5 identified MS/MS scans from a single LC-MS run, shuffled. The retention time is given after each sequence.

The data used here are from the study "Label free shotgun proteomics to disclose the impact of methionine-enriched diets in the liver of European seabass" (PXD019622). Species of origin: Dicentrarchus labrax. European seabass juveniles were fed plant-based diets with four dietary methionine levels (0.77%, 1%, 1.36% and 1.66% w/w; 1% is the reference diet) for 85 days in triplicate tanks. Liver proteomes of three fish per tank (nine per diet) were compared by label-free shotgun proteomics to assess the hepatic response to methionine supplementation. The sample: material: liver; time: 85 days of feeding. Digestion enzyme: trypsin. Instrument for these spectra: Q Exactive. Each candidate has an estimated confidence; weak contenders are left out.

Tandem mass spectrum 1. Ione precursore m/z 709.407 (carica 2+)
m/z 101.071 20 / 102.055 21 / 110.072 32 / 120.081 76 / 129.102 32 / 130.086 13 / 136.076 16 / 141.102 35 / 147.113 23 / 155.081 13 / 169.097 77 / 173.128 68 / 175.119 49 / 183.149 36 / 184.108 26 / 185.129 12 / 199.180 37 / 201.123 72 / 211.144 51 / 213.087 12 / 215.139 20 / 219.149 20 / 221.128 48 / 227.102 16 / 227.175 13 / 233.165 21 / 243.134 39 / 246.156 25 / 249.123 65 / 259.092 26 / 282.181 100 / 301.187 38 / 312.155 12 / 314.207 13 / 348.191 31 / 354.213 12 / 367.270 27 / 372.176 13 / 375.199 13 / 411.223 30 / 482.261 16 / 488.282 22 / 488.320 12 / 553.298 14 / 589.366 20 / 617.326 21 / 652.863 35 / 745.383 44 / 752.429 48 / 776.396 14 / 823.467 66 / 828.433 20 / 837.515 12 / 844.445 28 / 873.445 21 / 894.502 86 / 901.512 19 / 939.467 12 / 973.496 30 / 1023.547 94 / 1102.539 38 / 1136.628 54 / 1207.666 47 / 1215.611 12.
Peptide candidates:
1. LPALEAAYTSILR - near certain, 99%
Annotation: {"y1 +R": 175.119, "y4 +SIL": 488.320, "y5 +T": 589.366, "y6 +Y": 752.429, "y7 +A": 823.467, "y8 +A": 894.502, "y9 +E": 1023.547, "y10 +L": 1136.628, "y11 +A": 1207.666, "y12²⁺ +P": 652.863, "b2 +LP": 211.144, "b3 +A": 282.181, "a2": 183.149, "internal SIL": 314.207, "internal PALE": 411.223, "internal PALEA": 482.261, "internal PALEAA": 553.298, "imm E": 102.055, "imm Y": 136.076}
Elution time: 120.8 minutes

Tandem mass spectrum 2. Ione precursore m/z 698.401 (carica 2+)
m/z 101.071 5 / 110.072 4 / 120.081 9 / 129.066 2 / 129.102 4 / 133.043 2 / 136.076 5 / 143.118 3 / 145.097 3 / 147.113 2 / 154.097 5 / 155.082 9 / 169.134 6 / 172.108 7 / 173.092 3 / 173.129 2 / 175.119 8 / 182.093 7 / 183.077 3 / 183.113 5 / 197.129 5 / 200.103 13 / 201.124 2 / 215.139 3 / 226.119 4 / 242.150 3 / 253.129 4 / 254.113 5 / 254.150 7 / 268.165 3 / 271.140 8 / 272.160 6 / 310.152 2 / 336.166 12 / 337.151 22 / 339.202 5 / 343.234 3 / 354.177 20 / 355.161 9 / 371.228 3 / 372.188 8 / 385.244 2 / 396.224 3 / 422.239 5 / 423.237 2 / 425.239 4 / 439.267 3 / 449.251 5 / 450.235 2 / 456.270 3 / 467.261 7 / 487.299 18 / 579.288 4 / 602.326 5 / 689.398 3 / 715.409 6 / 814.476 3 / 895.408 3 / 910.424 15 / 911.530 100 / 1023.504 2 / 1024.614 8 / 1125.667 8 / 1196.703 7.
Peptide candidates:
1. QAATIPVLDLAQR - near certain, 99%
Annotation: {"y1 +R": 175.119, "y4 +LAQ": 487.299, "y5 +D": 602.326, "y6 +L": 715.409, "y7 +V": 814.476, "y8 +P": 911.530, "y8²⁺": 456.270, "y9 +I": 1024.614, "y10 +T": 1125.667, "y11 +A": 1196.703, "b2 +QA": 200.103, "b3 +A": 271.140, "b4 +T": 372.188, "b2-H2O": 182.093, "b2-NH3": 183.077, "b3-H2O": 253.129, "b3-NH3": 254.113, "b4-H2O": 354.177, "b4-NH3": 355.161, "b5-H2O": 467.261, "a1": 101.071, "a2": 172.108, "prec-H2O²⁺": 689.398, "internal AT-CO": 145.097, "internal AT-H2O": 155.082, "internal PV-CO": 169.134, "internal AT": 173.092, "internal PV": 197.129, "internal TI": 215.139, "internal PVLD": 425.239}
Elution time: 100.5 minutes

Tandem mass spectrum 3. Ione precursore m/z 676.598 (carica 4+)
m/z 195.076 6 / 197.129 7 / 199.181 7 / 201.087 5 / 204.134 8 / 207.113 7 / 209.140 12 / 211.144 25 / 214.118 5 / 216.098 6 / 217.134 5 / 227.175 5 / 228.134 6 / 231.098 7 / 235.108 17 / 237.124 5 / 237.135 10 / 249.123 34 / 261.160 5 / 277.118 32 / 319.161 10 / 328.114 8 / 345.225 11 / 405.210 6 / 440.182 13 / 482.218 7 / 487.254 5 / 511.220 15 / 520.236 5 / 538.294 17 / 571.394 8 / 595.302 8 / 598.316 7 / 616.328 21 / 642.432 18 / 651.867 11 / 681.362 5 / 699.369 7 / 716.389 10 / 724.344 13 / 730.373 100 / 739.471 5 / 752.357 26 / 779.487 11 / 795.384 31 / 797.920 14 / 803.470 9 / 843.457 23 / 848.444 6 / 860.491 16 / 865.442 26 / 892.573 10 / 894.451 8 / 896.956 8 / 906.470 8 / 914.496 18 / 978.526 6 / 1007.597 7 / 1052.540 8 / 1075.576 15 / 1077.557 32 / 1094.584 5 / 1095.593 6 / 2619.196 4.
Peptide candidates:
1. HVMNLEAVNTYEGTHDIHALILGR - near certain, 99%
Annotation: {"y3 +LGR": 345.225, "y5 +LI": 571.394, "y6 +A": 642.432, "y7 +H": 779.487, "y8 +I": 892.573, "y9 +D": 1007.597, "y12²⁺ +GTH": 651.867, "y13²⁺ +E": 716.389, "y14²⁺ +Y": 797.920, "y15²⁺ +T": 848.444, "b2 +HV": 237.135, "b4 +MN": 482.218, "b5 +L": 595.302, "b6 +E": 724.344, "b7 +A": 795.384, "b8 +V": 894.451, "y16-NH3²⁺": 896.956, "a2": 209.140}
Elution time: 97.3 minutes

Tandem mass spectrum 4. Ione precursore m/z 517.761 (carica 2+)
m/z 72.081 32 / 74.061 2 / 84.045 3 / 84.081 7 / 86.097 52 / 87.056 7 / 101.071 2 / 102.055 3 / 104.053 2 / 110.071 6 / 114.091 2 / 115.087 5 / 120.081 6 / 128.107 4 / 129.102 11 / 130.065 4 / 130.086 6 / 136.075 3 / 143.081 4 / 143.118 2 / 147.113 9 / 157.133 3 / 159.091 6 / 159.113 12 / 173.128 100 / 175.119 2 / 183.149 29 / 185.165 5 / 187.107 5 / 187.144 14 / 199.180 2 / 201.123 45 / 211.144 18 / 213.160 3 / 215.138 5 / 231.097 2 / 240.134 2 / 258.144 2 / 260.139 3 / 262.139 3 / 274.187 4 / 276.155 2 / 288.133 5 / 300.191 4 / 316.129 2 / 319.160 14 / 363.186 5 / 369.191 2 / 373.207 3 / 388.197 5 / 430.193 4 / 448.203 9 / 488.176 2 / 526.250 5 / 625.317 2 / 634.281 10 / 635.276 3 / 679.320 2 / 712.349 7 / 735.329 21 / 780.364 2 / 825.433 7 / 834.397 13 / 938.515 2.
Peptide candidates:
1. SLVTWEGDK - near certain, 99%
Annotation: {"y1 +K": 147.113, "y2 +D": 262.139, "y3 +G": 319.160, "y4 +E": 448.203, "y5 +W": 634.281, "y6 +T": 735.329, "y7 +V": 834.397, "b2 +SL": 201.123, "b3 +V": 300.191, "y1-H2O": 129.102, "y1-NH3": 130.086, "y4-H2O": 430.193, "a2": 173.128, "internal LV-CO": 185.165, "internal LV": 213.160, "internal TW-CO": 260.139, "internal TW": 288.133, "internal WE": 316.129, "internal WEGD": 488.176, "imm V": 72.081, "imm T": 74.061, "imm E-H2O": 84.045, "imm K-NH3": 84.081, "imm L/I": 86.097, "imm E": 102.055, "imm W": 159.091}
Elution time: 58.5 minutes

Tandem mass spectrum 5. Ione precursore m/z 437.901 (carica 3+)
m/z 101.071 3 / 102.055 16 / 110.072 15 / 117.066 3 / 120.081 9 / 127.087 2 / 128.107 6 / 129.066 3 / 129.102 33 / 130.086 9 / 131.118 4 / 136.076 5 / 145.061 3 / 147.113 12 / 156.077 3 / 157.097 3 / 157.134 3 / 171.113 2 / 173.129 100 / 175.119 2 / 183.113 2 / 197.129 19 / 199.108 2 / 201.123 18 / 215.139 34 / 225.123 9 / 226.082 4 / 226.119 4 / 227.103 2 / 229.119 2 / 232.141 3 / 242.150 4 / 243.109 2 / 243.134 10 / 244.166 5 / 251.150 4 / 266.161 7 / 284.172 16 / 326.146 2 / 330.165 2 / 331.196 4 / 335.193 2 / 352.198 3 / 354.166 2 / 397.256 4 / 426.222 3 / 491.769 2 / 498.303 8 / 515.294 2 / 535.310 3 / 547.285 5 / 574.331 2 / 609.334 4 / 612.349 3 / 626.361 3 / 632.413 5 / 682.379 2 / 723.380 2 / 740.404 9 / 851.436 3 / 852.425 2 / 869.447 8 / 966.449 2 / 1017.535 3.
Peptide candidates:
1. SLELENQTLHK - near certain, 99%
Annotation: {"y1 +K": 147.113, "y2 +H": 284.172, "y3 +L": 397.256, "y4 +T": 498.303, "y5 +Q": 626.361, "y6 +N": 740.404, "y7 +E": 869.447, "y8²⁺ +L": 491.769, "b2 +SL": 201.123, "b3 +E": 330.165, "y1-H2O": 129.102, "y1-NH3": 130.086, "y2-H2O": 266.161, "y5-NH3": 609.334, "y6-NH3": 723.380, "y7-H2O": 851.436, "y7-NH3": 852.425, "y7-H2O²⁺": 426.222, "y9-H2O²⁺": 547.285, "b2-H2O": 183.113, "a2": 173.129, "internal TL-H2O": 197.129, "internal TL": 215.139, "internal LE-H2O": 225.123, "internal NQ": 243.109, "internal LE": 243.134, "internal LH": 251.150, "internal TLH": 352.198, "imm Q": 101.071, "imm E": 102.055, "imm H": 110.072}
Likely also present: SGVELNKPTHFTVSTK (4+, m/z 436.99): b2 145.061, y3 335.193, y5 535.310, y6 682.379, y9 1017.535
Elution time: 35.5 minutes